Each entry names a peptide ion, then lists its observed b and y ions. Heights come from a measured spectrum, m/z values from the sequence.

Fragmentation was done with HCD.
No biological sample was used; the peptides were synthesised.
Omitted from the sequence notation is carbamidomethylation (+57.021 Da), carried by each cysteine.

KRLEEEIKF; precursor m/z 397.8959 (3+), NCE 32
166.0863 100 y1
264.1686 2 b4²⁺
285.2033 4 b2
294.1812 38 y2
328.6899 4 b5²⁺
393.2112 19 b6²⁺
407.2653 8 y3
449.7533 5 b7²⁺
513.8007 3 b8²⁺
527.3300 9 b4
532.2928 6 y8²⁺
536.3079 5 y4
656.3726 14 b5
665.3505 5 y5
785.4152 85 b6
898.4993 19 b7

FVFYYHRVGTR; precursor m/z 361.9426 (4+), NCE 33
175.1190 26 y1
242.4770 2 y6³⁺
247.1441 9 b2
276.1666 2 y2
294.6824 7 y5²⁺
296.8315 2 y7³⁺
333.1881 12 y3
363.2119 32 y6²⁺
400.2087 1 y9³⁺
432.2565 16 y4
444.7436 76 y7²⁺
526.2752 100 y8²⁺
588.3576 2 y5
599.8094 47 y9²⁺

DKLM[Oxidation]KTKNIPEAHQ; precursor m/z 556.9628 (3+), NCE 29
147.0764 24 y1
244.1292 12 b2
284.1353 10 y2
291.1375 15 y5²⁺
347.6796 2 y6²⁺
355.1725 11 y3
357.2133 6 b3
431.2468 15 b7²⁺
468.7485 2 y8²⁺
484.2150 3 y4
488.2682 12 b8²⁺
504.2487 2 b4
544.8102 70 b9²⁺
581.2678 100 y5
583.3198 3 y10²⁺
593.3367 2 b10²⁺
632.3436 2 b5
656.8375 10 y11²⁺
657.8579 7 b11²⁺
693.3765 9 b12²⁺
694.3519 7 y6
713.3796 29 y12²⁺
733.3913 2 b6
761.9059 27 b13²⁺
808.3948 8 y7
861.4863 3 b7
1037.5375 1 y9
1088.6133 3 b9

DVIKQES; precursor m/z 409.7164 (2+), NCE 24
106.0499 16 y1
215.1026 40 b2
235.0925 1 y2
302.6687 5 y5²⁺
328.1867 3 b3
352.2029 1 y6²⁺
363.1510 9 y3
456.2816 1 b4
491.2460 26 y4
584.3402 4 b5
604.3301 100 y5
713.3828 14 b6

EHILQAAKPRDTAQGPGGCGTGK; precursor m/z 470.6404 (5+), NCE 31
147.1128 40 y1
204.1343 44 y2
261.6207 22 y5²⁺
267.1088 44 b2
305.1819 22 y3
362.2034 77 y4
367.1685 37 y8²⁺
380.1928 30 b3
477.9283 46 b13³⁺
493.2769 15 b4
520.6145 23 b14³⁺
522.2341 37 y5
539.6216 82 b15³⁺
579.2555 49 y6
636.2770 100 y7
692.3726 20 b6
716.3888 25 b13²⁺
780.4181 21 b14²⁺
808.9288 29 b15²⁺

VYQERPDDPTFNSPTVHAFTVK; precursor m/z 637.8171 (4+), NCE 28
147.1128 19 y1
246.1812 5 y2
263.1390 35 b2
391.1976 6 b3
500.2847 41 y9²⁺
502.2276 9 b8²⁺
515.9402 20 y14³⁺
543.8007 21 y10²⁺
600.8222 17 y11²⁺
674.3564 23 y12²⁺
676.3413 11 b5
702.3933 16 y6
720.0236 22 y19³⁺
724.8802 11 y13²⁺
762.7098 100 y20³⁺
773.3940 33 b6
773.4066 33 y14²⁺
817.0643 34 y21³⁺
999.5622 38 y9
1003.4479 13 b8
1086.5942 14 y10
1200.6372 7 y11
1201.5742 7 b21²⁺

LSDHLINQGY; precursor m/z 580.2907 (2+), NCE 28
182.0812 100 y1
201.1234 3 b2
239.1026 79 y2
367.1612 14 y3
397.2138 14 b7²⁺
453.2092 22 b4
461.2431 22 b8²⁺
481.2041 11 y4
489.7538 19 b9²⁺
523.7487 2 y9²⁺
566.2933 87 b5
594.2882 3 y5
679.3774 95 b6
793.4203 64 b7
921.4789 62 b8
959.4581 4 y8
978.5003 53 b9
1046.4901 8 y9